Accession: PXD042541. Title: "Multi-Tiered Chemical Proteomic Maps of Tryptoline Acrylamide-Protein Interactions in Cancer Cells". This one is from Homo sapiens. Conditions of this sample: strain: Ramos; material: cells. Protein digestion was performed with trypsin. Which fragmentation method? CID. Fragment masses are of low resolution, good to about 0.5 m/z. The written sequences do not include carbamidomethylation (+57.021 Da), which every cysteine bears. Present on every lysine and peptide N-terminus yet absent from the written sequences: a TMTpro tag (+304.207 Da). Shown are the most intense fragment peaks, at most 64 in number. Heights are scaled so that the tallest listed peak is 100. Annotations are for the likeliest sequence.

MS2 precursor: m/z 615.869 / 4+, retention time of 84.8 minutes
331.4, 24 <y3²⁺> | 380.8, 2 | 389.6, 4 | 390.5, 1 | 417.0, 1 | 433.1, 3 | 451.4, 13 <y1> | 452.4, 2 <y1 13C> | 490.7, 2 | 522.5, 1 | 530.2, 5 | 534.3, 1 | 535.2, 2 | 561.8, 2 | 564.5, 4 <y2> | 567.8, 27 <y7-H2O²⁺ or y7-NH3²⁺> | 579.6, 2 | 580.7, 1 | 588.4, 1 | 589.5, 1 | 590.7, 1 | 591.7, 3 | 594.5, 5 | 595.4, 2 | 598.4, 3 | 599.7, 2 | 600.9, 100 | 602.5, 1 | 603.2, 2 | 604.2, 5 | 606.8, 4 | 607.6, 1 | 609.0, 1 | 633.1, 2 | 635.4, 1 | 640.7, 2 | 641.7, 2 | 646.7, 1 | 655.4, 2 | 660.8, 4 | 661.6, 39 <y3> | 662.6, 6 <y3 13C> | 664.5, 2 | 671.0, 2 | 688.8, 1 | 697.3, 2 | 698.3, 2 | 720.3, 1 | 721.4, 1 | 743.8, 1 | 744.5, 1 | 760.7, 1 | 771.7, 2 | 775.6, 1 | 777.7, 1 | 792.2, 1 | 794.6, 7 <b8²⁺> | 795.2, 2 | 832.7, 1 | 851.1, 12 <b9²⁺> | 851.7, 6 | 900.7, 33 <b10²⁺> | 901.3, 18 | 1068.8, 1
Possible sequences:
  EKENLSYDLVPLK [near certain]
Mods: only the fixed ones
Calculated mass: 2459.4457 Da
Bond coverage: 5 of 12
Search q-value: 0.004
Source protein: Heat shock protein 105 kDa (HSPH1, Q92598)
Location: 83-95
Species: Homo sapiens
Neutral mass: 2459.447 Da
Residues the ladder does not order: E1-D8